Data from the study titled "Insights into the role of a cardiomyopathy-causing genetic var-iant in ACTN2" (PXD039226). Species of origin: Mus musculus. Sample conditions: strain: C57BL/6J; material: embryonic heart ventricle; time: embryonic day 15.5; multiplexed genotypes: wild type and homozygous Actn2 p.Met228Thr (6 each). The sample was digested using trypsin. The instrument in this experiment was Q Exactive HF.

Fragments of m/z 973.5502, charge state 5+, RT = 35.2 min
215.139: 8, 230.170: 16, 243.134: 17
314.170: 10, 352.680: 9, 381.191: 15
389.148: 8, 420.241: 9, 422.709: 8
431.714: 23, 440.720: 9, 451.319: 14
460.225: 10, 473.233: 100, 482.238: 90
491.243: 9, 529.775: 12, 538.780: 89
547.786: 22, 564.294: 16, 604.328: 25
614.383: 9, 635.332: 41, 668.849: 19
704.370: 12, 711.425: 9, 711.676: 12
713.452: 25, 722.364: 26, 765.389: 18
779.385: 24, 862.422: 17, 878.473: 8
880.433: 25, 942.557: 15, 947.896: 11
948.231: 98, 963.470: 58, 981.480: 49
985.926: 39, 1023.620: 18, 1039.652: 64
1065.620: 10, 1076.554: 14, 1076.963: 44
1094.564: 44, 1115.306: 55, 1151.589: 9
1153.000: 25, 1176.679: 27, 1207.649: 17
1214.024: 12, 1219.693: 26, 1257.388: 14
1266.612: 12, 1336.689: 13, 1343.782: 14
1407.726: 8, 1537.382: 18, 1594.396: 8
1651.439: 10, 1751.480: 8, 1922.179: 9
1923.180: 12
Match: [+304.2071]-DGSASGTTLLEALDC[+57.0215]ILPPTRPTDK[+304.2071]PLRLPLQDVYK[+304.2071] 99%
Modifications: a TMTpro tag on the N-terminus, carbamidomethylation on C15, a TMTpro tag on K25 and a TMTpro tag on K36
Error: +2.2 ppm
Matched intensity: 56%
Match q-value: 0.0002
Protein: Elongation factor 1-alpha 1 (Eef1a1, P10126)
Location: 220-255
Species: Mus musculus
Precursor neutral mass: 4862.715 Da
Residues whose order the peaks leave open: G2-S3, P18-D24, K25-D33
Peak labels: 215.139 (int TL), 243.134 (int LE), 314.170 (int LEA), 389.148 (int LDC[+57.0215]), 420.241 (b1), 451.319 (y1), 564.294 (b3), 614.383 (y2), 635.332 (b4), 713.452 (y3), 722.364 (b5), 779.385 (b6), 862.422 (b7-18), 880.433 (b7), 948.231 (y19^3), 963.470 (b8-18), 981.480 (b8), 985.926 (y20^3), 1023.620 (y21^3), 1039.652 (y12^2), 1076.554 (b9-18), 1076.963 (y22^3), 1094.564 (b9), 1115.306 (y23^3), 1153.000 (y24^3), 1176.679 (y25^3), 1207.649 (b10), 1219.693 (y26^3), 1257.388 (y27^3), 1336.689 (b11), 1407.726 (b12)